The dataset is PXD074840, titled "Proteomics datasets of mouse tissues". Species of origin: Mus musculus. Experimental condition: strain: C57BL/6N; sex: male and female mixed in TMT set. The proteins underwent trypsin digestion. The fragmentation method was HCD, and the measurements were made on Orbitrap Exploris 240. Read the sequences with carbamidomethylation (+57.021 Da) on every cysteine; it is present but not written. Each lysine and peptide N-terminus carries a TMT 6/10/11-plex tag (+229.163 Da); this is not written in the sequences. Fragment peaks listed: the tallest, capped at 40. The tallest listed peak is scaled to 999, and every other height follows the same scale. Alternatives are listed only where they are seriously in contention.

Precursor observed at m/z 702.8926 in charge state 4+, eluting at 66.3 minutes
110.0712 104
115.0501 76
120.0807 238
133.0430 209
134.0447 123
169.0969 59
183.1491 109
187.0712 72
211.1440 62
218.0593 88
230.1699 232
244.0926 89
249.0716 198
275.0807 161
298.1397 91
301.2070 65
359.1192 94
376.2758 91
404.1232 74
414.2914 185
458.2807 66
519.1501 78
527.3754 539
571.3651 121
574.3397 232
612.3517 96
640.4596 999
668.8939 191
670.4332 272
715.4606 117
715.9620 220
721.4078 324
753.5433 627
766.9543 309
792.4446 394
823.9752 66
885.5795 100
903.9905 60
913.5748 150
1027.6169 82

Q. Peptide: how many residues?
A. The peptide has 19 residues.

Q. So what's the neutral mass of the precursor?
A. The neutral mass is 2807.541 Da, from (m/z − 1.00728) × 4.

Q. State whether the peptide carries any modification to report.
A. No modifications to list.

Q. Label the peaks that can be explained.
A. 120.0807 immonium F, 133.0430 immonium C(cam), 230.1699 tag ion, 376.2758 y1, 574.3397 b4, 612.3517 y6++, 668.8939 y7++, 721.4078 b5, 766.9543 y9++, 792.4446 b6, 823.9752 y10++, 903.9905 y11++

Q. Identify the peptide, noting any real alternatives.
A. SVSAFAPICNPVLCSWGKK, confident, 99%
Likely also present: ALLLLCGGEDD/2 at m/z 702.87, with 134.0447 y1, 249.0716 y2, 414.2914 b2, 527.3754 b3, 640.4596 b4, 753.5433 b5, 913.5748 b6, 1027.6169 b8